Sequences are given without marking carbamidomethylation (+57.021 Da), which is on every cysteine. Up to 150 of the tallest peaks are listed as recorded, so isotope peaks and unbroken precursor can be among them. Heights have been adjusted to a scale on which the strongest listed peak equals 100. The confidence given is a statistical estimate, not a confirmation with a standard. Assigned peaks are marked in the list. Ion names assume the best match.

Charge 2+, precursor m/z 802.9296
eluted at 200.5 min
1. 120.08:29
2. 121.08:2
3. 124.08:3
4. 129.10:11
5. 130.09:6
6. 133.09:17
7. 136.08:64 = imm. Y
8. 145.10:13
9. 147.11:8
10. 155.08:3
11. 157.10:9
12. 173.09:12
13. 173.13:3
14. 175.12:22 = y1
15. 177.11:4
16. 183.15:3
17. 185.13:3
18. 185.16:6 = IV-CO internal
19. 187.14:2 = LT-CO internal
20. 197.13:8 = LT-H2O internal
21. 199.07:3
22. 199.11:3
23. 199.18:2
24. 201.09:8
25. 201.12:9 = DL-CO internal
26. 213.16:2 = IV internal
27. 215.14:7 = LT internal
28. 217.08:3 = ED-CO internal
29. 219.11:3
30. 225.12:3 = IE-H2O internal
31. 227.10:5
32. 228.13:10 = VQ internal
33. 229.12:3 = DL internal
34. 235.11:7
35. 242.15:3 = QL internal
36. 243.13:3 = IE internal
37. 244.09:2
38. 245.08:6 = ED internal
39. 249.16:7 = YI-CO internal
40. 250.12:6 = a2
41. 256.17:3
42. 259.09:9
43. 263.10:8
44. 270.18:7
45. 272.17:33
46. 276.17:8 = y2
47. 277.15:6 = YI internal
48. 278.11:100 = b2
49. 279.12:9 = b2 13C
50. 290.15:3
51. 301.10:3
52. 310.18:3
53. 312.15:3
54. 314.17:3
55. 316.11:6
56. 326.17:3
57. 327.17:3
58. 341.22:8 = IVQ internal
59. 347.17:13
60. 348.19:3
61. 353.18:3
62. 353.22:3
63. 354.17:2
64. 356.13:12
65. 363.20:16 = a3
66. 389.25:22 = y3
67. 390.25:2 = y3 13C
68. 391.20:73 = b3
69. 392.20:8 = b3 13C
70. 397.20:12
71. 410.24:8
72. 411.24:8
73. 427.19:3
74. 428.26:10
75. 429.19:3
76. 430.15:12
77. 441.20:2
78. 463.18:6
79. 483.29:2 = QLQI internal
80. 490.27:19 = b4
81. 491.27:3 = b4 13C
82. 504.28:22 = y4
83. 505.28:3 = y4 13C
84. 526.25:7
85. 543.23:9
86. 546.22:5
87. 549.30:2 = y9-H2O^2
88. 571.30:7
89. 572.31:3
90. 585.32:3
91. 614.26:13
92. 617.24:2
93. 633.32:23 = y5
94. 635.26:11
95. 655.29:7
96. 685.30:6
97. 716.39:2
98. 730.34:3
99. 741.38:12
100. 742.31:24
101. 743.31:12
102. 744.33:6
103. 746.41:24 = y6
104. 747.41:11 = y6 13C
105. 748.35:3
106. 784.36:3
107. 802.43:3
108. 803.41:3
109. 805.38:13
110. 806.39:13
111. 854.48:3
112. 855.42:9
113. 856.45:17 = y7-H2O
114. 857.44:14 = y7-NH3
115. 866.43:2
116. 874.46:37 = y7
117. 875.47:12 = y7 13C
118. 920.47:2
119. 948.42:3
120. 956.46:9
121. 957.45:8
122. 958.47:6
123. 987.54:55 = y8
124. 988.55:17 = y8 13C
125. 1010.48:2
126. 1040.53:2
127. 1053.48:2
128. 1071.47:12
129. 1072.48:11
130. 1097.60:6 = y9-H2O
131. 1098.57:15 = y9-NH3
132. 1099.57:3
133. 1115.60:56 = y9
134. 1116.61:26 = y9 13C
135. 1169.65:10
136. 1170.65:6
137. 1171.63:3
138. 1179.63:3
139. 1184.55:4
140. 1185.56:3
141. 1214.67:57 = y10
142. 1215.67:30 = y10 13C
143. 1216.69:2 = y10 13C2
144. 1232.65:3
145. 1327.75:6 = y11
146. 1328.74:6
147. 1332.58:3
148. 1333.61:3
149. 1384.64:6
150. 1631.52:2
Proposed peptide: [+43.0058]-AYIVQLQIEDLTR, probability 0.99
Theoretical neutral mass: 1603.8570 Da
Precursor mass error: -7.7 ppm
Intensity explained: 58%
Species: Homo sapiens
Measured neutral mass: 1603.845 Da

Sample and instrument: The sample under study is from Homo sapiens. The sample: run type: fraction series; strain: HEK293; material: cells; dose: 250 µg peptide; fraction: 01. Proteolytic enzyme: trypsin. Fragmented using HCD.